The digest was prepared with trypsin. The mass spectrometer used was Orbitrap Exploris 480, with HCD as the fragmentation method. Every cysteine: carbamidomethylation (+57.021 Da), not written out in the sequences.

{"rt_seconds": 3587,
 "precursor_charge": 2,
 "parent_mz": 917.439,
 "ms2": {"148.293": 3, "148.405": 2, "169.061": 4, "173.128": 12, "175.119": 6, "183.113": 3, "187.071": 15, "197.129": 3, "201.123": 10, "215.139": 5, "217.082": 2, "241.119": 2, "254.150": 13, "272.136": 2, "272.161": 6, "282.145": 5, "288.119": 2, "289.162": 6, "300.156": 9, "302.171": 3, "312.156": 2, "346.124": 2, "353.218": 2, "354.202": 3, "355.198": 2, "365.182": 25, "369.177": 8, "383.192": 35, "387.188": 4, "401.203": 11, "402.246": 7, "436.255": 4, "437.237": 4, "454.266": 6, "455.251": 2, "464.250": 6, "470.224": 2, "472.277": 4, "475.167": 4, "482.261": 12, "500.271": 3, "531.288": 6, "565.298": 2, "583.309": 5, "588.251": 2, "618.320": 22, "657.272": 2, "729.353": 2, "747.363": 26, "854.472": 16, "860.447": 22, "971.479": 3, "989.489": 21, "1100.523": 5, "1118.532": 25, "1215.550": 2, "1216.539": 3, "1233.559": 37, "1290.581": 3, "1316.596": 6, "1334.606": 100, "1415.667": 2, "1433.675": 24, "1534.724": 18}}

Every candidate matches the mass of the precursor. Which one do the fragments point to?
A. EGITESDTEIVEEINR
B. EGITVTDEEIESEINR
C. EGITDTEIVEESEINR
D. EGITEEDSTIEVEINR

Candidate B. Match counts for b and y ions: 9 for A, 17 for B, 12 for C and 9 for D.

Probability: 99%
Ion assignments: b2-H2O 169.061, int. TV-CO 173.128, y1 175.119, int. TV-H2O 183.113, b2 187.071, int. IT-H2O 197.129, int. TV 201.123, int. IT 215.139, int. TD 217.082, y2-NH3 272.136, a3 272.161, b3-H2O 282.145, y2 289.162, b3 300.156, int. TVT 302.171, int. TDE 346.124, b4-H2O 383.192, b4 401.203, y3 402.246, a5 472.277, int. TDEE 475.167, b5-H2O 482.261, b5 500.271, y4 531.288, b6-H2O 583.309, y5 618.320, y6-H2O 729.353, y6 747.363, y7 860.447, y8-H2O 971.479, y8 989.489, y9-H2O 1100.523, y9 1118.532, y10-H2O 1215.550, y10 1233.559, y11-H2O 1316.596, y11 1334.606, y12-H2O 1415.667, y12 1433.675, y13 1534.724